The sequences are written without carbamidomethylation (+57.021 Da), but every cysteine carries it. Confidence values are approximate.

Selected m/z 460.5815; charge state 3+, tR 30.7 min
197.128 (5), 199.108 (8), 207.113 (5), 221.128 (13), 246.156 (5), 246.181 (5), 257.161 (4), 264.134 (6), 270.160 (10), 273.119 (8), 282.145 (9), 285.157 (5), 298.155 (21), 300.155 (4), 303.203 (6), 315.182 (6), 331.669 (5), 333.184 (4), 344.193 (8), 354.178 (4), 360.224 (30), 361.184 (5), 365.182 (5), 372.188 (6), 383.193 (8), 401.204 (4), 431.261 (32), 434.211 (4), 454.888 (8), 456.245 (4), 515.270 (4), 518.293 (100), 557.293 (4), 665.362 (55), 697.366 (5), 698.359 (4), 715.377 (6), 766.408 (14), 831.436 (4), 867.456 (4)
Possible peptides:
1. WKPTTTFSAGGVK, near certain
Modifications: none
Chemical formula: C64H98N16O18
Bonds covered: 9 of 12
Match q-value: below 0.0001
Source protein: Putative transporter protein (CTHT_0019260, G0S312)
Protein positions: 653-665
Species: Chaetomium thermophilum
Stretches of unproven order: W1-K2, P3-T4, V12-K13
Peak assignments:
  246.181 y2
  303.203 y3
  360.224 y4
  431.261 y5
  518.293 y6
  665.362 y7
  333.184 y7^2
  766.408 y8
  867.456 y9
  315.182 b2
  715.377 b6
  298.155 b2-17
  697.366 b6-18
  199.108 PT internal
  273.119 SAGG internal
  282.145 PTT-18 internal
  285.157 AGGV internal
  300.155 PTT internal
  401.204 PTTT internal

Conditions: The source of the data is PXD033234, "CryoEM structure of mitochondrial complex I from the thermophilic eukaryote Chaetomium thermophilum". The sample comes from Thermochaetoides thermophila. Experimental condition: material: purified mitochondrial complex I. Digestion: trypsin. MS/MS on Orbitrap Fusion Lumos, fragmentation by HCD.